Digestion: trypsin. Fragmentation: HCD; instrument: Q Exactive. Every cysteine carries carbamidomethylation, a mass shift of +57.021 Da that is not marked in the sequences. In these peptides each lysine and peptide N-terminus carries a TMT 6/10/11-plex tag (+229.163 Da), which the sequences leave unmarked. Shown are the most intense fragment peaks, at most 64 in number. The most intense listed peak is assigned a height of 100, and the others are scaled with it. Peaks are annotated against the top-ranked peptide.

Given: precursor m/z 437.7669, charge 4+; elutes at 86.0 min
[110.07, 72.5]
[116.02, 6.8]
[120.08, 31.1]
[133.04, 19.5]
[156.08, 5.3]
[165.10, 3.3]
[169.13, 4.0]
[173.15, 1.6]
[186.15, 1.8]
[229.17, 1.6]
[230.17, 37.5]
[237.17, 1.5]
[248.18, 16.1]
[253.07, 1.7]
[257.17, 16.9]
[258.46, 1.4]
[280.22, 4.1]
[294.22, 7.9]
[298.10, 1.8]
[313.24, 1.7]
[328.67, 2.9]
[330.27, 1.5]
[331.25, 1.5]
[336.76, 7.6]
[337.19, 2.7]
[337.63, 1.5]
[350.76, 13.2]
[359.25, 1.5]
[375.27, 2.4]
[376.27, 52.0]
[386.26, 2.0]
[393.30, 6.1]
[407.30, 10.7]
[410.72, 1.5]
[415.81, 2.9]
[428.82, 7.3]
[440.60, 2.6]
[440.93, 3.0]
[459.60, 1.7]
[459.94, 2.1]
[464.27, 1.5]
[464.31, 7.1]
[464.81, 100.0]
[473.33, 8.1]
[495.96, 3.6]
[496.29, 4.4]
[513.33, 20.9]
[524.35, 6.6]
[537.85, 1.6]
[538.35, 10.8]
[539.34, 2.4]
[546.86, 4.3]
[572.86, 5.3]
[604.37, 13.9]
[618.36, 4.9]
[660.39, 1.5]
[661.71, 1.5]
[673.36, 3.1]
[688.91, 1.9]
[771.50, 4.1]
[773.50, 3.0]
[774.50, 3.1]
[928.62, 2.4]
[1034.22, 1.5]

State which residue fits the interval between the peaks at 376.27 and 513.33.
Difference 137.06, in line with histidine (H) (residue mass 137.06).

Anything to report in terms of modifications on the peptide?
None to report.

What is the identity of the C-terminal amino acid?
The residue is lysine (K).

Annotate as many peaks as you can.
| m/z | ion |
|---|---|
| 376.27 | y1+ |
| 513.33 | y2+ |
| 257.17 | y2++ |
| 673.36 | y3+ |
| 337.19 | y3++ |
| 410.72 | y4++ |
| 294.22 | b1++ |
| 350.76 | b2++ |
| 407.30 | b3++ |
| 928.62 | b4+ |
| 464.81 | b4++ |
| 538.35 | b5++ |
| 618.36 | b6++ |
| 359.25 | y1-NH3+ |
| 328.67 | y3-NH3++ |
| 298.10 | CH internal |
| 110.07 | immonium H |
| 120.08 | immonium F |
| 133.04 | immonium C(cam) |
| 230.17 | whole tag |

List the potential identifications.
KLIDFCHK (near certain)

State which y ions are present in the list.
y1, y2, y3 and y4.

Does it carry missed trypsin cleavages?
Missed sites: 1, after K1.